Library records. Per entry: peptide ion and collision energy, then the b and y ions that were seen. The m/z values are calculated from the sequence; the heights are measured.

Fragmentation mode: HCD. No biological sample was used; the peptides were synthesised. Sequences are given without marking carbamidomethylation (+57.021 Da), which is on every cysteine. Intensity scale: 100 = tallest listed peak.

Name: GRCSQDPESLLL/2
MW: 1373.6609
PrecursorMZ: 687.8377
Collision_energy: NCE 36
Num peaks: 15
132.102 4 y1
214.130 2 b2
245.186 17 y2
352.643 2 b6^2
401.169 3 b7^2
461.193 1 b4
465.690 7 b8^2
509.206 10 b9^2
565.748 5 b10^2
589.251 9 b5
704.278 100 b6
801.331 2 b7
930.373 13 b8
1017.405 30 b9
1130.490 26 b10

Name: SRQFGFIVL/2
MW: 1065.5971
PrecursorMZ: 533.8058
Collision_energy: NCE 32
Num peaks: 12
132.102 12 y1
231.170 25 y2
244.140 2 b2
288.648 2 b5^2
362.182 5 b6^2
372.199 1 b3
418.724 2 b7^2
519.267 2 b4
576.289 9 b5
723.357 83 b6
836.441 100 b7
935.510 18 b8

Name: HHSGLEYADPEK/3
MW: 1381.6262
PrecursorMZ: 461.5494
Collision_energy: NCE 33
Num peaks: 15
138.066 3 b2^2
147.113 42 y1
187.108 6 y3^2
210.093 9 b4^2
275.125 30 b2
276.155 10 y2
331.156 14 b6^2
373.208 100 y3
419.179 38 b4
488.235 17 y4
532.263 38 b5
559.272 36 y5
661.305 28 b6
722.336 34 y6
851.378 10 y7

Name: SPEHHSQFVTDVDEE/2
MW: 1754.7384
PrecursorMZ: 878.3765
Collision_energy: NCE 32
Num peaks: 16
148.060 15 y1
392.130 15 y3
402.175 11 b7^2
451.194 11 b4
475.709 65 b8^2
525.244 35 b9^2
575.767 12 b10^2
588.253 24 b5
633.281 100 b11^2
675.284 16 b6
740.329 10 b13^2
803.343 29 b7
950.411 52 b8
1049.480 57 b9
1265.555 34 b11
1608.693 11 b14

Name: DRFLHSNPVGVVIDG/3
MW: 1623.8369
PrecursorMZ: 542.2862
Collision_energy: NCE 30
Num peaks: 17
191.066 30 y2
304.150 6 y3
335.177 1 b5^2
435.714 29 b7^2
484.241 12 b8^2
532.288 2 b4
533.775 17 b9^2
562.286 100 b10^2
611.820 91 b11^2
661.354 27 b12^2
669.347 4 b5
717.896 1 b13^2
756.379 1 b6
870.422 10 b7
1123.564 3 b10
1222.633 3 b11
1321.701 2 b12

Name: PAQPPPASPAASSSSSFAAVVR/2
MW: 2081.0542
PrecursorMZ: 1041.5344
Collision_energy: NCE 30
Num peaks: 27
169.097 4 b2
175.119 2 y1
274.187 1 y2
297.156 15 b3
373.256 1 y3
394.208 9 b4
444.293 1 y4
491.261 2 b5
515.330 1 y5
659.351 2 b7
668.846 2 y14^2
712.362 1 y15^2
746.383 4 b8
796.407 5 y17^2
844.934 29 y18^2
893.460 100 y19^2
923.495 1 y9
1010.527 3 y10
1097.559 3 y11
1168.596 2 y12
1239.633 1 y13
1336.686 16 y14
1423.718 5 y15
1494.755 1 y16
1591.807 7 y17
1688.860 8 y18
1785.913 6 y19

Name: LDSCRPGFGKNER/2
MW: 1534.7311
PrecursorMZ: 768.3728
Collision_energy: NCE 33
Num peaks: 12
175.119 21 y1
229.118 3 b2
304.162 2 y2
603.321 2 y5
616.796 2 b11^2
632.282 11 b5
654.317 100 y11^2
807.411 2 y7
904.464 29 y8
1118.541 3 b10
1232.584 2 b11
1361.627 9 b12

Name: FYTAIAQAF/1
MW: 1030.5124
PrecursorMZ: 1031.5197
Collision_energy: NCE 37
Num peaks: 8
166.086 26 y1
237.123 13 y2
311.139 100 b2
365.182 1 y3
412.187 78 b3
483.224 23 b4
596.308 3 b5
667.345 1 b6

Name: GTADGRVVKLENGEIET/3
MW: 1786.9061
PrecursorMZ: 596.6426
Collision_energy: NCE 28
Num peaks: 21
120.066 100 y1
159.076 12 b2
249.108 10 y2
345.140 3 b4
362.192 1 y3
442.751 1 b9^2
499.293 7 b10^2
558.263 4 b6
563.814 6 b11^2
620.836 9 b12^2
649.347 10 b13^2
657.331 9 b7
713.868 68 b14^2
722.394 2 y13^2
756.400 65 b8
770.410 46 b15^2
815.426 4 y15^2
834.931 39 b16^2
884.495 8 b9
997.579 4 b10
1126.621 5 b11

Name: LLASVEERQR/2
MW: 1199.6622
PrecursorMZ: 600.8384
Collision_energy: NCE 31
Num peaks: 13
175.119 93 y1
227.175 100 b2
408.720 12 y6^2
452.236 15 y7^2
459.279 45 y3
487.754 67 y8^2
544.296 73 y9^2
588.321 39 y4
717.364 18 y5
898.499 19 b8
903.464 20 y7
974.501 64 y8
1026.558 38 b9

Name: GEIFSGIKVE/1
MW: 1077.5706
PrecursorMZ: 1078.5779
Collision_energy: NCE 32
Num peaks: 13
187.071 19 b2
247.129 10 y2
300.155 60 b3
375.224 100 y3
447.224 16 b4
488.308 8 y4
534.256 11 b5
591.277 71 b6
632.361 33 y6
704.361 38 b7
779.430 14 y7
892.514 7 y8
931.525 76 b9